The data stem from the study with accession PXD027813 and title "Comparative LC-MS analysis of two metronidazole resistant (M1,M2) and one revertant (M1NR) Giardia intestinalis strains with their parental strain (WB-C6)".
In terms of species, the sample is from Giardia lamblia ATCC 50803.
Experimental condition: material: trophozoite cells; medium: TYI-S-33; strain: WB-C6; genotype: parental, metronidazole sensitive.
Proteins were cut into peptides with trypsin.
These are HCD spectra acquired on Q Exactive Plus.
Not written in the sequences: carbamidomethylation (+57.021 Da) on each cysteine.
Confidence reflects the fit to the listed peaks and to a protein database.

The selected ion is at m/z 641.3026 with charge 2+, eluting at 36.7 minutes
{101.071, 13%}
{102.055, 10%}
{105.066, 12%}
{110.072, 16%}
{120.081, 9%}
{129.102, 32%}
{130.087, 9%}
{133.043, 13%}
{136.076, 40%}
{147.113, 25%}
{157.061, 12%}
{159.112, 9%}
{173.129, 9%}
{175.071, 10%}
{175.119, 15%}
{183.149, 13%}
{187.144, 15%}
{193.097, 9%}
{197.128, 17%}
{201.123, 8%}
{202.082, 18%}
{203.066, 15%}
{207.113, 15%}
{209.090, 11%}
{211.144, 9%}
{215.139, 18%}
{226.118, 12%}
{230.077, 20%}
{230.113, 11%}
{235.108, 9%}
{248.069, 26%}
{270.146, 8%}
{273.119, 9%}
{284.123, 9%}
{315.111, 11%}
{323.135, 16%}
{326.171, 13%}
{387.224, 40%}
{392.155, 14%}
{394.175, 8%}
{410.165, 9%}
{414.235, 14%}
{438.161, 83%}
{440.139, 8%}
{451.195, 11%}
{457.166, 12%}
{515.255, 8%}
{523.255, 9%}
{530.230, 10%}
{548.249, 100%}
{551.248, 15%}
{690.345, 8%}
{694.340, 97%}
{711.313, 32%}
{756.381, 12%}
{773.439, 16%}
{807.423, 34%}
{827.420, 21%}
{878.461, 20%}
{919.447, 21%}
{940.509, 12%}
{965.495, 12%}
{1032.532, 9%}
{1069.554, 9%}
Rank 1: SDNSALPADTYK
Confidence: very strong
Lower-ranked matches: none close
Modifications: none | Calculated mass: 1280.5885 Da | Share of listed intensity explained: 28% | Protein: Uncharacterized protein (GL50803_0011976, A8B4V1) | Protein positions: 55-66 | Observed mass: 1280.591 Da | Order not fixed by the main ion series: S1-D2, P7-Y11
Peak identities:
* 694.340 = y6
* 136.076 = imm(Y)
* 807.423 = y7
* 129.102 = y1-H2O
* 147.113 = y1
* 878.461 = y8
* 203.066 = b2
* 965.495 = y9
* 457.166 = b5-H2O
* 175.071 = a2
* 284.123 = PAD internal
* 130.087 = y1-NH3
* 273.119 = NSA internal